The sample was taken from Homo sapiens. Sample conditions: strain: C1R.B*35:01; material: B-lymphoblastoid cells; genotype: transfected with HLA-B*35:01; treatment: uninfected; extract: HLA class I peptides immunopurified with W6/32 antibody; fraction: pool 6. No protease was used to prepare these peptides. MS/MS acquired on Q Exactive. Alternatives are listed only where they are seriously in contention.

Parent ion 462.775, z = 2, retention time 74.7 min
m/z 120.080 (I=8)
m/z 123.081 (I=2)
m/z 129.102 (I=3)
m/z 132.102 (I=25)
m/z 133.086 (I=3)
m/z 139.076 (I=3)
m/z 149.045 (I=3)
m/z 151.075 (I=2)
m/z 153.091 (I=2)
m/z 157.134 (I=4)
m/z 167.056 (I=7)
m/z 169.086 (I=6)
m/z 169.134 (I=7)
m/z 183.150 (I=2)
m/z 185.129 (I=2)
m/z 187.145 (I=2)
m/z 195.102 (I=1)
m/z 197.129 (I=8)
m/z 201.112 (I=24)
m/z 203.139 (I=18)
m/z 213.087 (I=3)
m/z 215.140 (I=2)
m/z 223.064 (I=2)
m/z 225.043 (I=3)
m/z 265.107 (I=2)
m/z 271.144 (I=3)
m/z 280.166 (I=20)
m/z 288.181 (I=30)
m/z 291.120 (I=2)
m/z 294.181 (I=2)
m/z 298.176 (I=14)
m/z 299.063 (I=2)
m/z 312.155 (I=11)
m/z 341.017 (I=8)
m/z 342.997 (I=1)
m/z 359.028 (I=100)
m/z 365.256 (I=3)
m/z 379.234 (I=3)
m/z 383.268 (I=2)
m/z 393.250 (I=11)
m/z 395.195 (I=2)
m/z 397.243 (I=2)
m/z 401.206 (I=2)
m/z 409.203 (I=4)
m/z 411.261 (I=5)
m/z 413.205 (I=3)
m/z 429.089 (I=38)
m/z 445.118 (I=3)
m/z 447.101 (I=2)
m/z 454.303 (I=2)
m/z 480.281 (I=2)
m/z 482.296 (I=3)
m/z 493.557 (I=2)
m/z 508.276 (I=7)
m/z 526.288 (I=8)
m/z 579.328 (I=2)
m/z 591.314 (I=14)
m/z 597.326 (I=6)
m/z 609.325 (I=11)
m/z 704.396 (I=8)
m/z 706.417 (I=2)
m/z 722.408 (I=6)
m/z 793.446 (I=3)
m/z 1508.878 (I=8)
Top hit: DPVPVTIAL
Confidence: 0.99
Modified residues: none
Elemental formula: C43H73N9O13
Theoretical neutral mass: 923.5328 Da
Explained intensity: 33%
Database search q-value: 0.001
Species: Homo sapiens
Neutral mass: 923.535 Da
Residues the ladder does not order: D1-P2, P4-V5
Assigned peaks:
132.102 → y1
185.129 → y2-H2O
203.139 → y2
213.087 → b2
280.166 → PVT-H2O internal
294.181 → PVP internal
298.176 → PVT internal
312.155 → b3
393.250 → PVPV internal
397.243 → VPVT internal
411.261 → PVTI internal
480.281 → a5
482.296 → PVTIA internal
508.276 → b5
591.314 → b6-H2O
609.325 → b6
704.396 → b7-H2O
722.408 → b7
793.446 → b8